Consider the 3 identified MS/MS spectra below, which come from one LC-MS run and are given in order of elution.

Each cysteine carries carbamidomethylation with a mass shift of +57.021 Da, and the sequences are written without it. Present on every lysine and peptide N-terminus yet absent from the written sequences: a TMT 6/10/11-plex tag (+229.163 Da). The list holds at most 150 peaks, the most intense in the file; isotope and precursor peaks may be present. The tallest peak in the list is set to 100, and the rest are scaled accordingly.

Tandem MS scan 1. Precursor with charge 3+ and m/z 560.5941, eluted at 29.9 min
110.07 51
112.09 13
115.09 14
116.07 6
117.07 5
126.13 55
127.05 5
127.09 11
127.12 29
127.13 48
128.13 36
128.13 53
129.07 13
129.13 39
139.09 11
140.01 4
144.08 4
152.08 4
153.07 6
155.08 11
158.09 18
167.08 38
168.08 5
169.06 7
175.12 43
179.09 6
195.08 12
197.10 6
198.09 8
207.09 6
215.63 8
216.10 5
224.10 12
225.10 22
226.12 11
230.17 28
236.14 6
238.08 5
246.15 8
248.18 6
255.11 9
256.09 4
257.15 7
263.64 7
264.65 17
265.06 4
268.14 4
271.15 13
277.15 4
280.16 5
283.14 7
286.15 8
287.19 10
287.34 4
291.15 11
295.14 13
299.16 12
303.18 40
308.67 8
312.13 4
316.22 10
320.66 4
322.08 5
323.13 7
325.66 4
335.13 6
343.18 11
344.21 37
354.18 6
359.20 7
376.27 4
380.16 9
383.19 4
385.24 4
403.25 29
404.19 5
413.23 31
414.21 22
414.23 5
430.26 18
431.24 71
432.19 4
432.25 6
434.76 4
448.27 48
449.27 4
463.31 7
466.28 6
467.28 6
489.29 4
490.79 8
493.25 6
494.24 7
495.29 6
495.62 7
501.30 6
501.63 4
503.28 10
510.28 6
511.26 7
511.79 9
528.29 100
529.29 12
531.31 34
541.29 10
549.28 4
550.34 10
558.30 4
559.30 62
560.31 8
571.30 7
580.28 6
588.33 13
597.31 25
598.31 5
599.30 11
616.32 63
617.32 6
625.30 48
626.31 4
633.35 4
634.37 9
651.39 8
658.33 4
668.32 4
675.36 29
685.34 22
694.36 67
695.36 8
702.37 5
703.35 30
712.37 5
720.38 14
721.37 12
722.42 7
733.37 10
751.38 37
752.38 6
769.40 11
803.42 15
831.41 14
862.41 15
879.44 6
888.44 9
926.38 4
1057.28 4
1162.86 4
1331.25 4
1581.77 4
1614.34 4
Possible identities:
* GGSQGSQGPS(+79.97)PQGAR, probability 0.99
Molecular formula: C61[13C]4H108N22[15N]O27P
Measured neutral mass: 1678.760 Da
Peak annotations:
  175.12 y1
  246.15 y2
  303.18 y3
  528.29 y5
  264.65 y5(2+)
  287.19 b1
  344.21 b2
  431.24 b3
  616.32 b5
  703.35 b6
  831.41 b7
  888.44 b8
  158.09 y1-17
  286.15 y3-17
  414.21 y4-17
  511.26 y5-17
  597.31 y6-98
  299.16 y6-98(2+)
  694.36 y7-98
  751.38 y8-98
  879.44 y9-98
  413.23 b3-18
  541.29 b4-18
  599.30 b5-17
  685.34 b6-18
  316.22 a2
  403.25 a3
  588.33 a5
  675.36 a6
  803.42 a7
  127.09 internal-GP-28
  129.07 internal-GA
  155.08 internal-GP
  198.09 internal-SQ-18
  216.10 internal-SQ
  226.12 internal-PQ
  265.06 internal-PS(+79.97)
  283.14 internal-QGP
  322.08 internal-GPS(+79.97)
  354.18 internal-PQGA
  112.09 R-17 immonium
  230.17 tag ion
  126.13 tag reporter
  127.12 tag reporter
  127.13 tag reporter
  128.13 tag reporter
  128.13 tag reporter
  129.13 tag reporter
  414.23 b3-18 M+1
  432.25 b3 M+1
  529.29 y5 M+1
  598.31 y6-98 M+1
  617.32 b5 M+1
  695.36 y7-98 M+1
  752.38 y8-98 M+1

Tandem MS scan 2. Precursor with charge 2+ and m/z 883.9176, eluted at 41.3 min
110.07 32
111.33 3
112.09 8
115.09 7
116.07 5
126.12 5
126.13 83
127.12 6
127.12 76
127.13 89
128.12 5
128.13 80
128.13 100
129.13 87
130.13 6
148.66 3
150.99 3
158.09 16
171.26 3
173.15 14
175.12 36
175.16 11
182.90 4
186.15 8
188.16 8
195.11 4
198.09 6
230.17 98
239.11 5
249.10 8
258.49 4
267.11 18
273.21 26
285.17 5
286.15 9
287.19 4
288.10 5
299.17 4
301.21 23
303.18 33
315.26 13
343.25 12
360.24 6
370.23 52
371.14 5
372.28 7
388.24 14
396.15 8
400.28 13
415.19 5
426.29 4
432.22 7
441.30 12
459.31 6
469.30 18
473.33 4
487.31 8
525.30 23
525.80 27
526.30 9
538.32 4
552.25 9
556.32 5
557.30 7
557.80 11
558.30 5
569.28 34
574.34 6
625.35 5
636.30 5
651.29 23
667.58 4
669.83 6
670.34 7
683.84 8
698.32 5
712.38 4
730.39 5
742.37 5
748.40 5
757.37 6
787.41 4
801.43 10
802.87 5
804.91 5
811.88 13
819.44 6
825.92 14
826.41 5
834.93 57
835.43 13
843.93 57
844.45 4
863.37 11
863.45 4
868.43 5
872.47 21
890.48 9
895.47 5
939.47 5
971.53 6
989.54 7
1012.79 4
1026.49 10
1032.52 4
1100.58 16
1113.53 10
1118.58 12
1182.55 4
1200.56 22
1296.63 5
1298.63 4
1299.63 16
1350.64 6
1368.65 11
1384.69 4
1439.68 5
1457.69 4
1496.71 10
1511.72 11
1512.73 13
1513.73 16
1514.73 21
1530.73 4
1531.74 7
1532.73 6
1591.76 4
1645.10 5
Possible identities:
* AS(+79.97)VSSSAAVEHEQR, probability 0.90
Molecular formula: C66[13C]4H117N21[15N]O29P
Measured neutral mass: 1765.821 Da
Peak annotations:
  175.12 y1
  303.18 y2
  432.22 y3
  569.28 y4
  698.32 y5
  868.43 y7
  939.47 y8
  1026.49 y9
  1113.53 y10
  1200.56 y11
  1299.63 y12
  301.21 b1
  158.09 y1-17
  285.17 y2-18
  286.15 y2-17
  415.19 y3-17
  552.25 y4-17
  1182.55 y11-18
  1368.65 y13-98
  370.23 b2-98
  469.30 b3-98
  556.32 b4-98
  636.30 b4-18
  730.39 b6-98
  801.43 b7-98
  872.47 b8-98
  971.53 b9-98
  1100.58 b10-98
  683.84 b12-98(2+)
  273.21 a1
  834.93 prec-98(2+)
  239.11 internal-EH-28
  249.10 internal-EH-18
  267.11 internal-EH
  396.15 internal-EHE
  110.07 H immonium
  112.09 R-17 immonium
  230.17 tag ion
  126.12 tag reporter
  126.13 tag reporter
  127.12 tag reporter
  127.12 tag reporter
  127.13 tag reporter
  128.12 tag reporter
  128.13 tag reporter
  128.13 tag reporter
  129.13 tag reporter
  130.13 tag reporter
  835.43 prec-98(2+) M+1

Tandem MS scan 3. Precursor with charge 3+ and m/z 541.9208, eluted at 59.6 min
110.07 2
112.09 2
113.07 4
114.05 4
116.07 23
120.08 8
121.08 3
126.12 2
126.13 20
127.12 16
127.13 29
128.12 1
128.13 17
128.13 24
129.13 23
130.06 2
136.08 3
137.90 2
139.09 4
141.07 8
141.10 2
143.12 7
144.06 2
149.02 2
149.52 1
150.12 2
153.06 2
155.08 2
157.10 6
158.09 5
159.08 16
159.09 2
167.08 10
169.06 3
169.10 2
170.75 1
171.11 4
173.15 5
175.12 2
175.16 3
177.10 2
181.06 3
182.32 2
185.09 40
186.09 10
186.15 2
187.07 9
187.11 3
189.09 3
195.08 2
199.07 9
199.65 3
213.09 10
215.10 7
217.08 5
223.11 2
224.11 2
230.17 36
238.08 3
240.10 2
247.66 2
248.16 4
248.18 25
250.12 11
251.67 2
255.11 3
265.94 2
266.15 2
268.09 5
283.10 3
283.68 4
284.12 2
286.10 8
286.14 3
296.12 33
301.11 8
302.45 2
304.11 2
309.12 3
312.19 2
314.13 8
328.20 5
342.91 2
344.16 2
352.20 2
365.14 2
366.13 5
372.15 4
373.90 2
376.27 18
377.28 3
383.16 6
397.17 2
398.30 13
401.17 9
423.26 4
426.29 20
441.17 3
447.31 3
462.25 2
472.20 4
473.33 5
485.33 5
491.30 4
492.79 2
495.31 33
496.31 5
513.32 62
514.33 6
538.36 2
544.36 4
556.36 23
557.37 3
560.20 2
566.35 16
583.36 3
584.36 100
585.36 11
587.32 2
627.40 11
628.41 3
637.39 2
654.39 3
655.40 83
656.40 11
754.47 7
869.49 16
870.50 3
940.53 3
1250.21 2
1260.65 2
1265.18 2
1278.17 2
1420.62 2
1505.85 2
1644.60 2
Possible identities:
* PVSAAVDANASES(+79.97)P, probability 0.95
Molecular formula: C62[13C]4H108N16[15N]O28P
Measured neutral mass: 1622.741 Da
Peak annotations:
  116.07 y1
  426.29 b2
  513.32 b3
  584.36 b4
  655.40 b5
  754.47 b6
  869.49 b7
  940.53 b8
  185.09 y2-98
  314.13 y3-98
  401.17 y4-98
  472.20 y5-98
  495.31 b3-18
  566.35 b4-18
  637.39 b5-18
  398.30 a2
  485.33 a3
  556.36 a4
  627.40 a5
  141.07 internal-SA-18
  143.12 internal-AV-28
  158.09 internal-AN-28
  159.08 internal-SA
  169.10 internal-VS-18
  171.11 internal-AV
  186.09 internal-AN
  187.07 internal-DA
  187.11 internal-VS
  189.09 internal-SE-28
  199.07 internal-SE-18
  215.10 internal-VD
  217.08 internal-SE
  286.14 internal-AVD
  301.11 internal-DAN
  344.16 internal-ANAS
  372.15 internal-DANA
  230.17 tag ion
  126.12 tag reporter
  126.13 tag reporter
  127.12 tag reporter
  127.13 tag reporter
  128.12 tag reporter
  128.13 tag reporter
  128.13 tag reporter
  129.13 tag reporter
  496.31 b3-18 M+1
  514.33 b3 M+1
  557.37 a4 M+1
  585.36 b4 M+1
  628.41 a5 M+1
  656.40 b5 M+1
  870.50 b7 M+1

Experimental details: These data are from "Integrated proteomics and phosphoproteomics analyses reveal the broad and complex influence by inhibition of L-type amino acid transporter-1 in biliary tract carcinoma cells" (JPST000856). Sample from Homo sapiens. Digested with trypsin. Instrument: Q Exactive.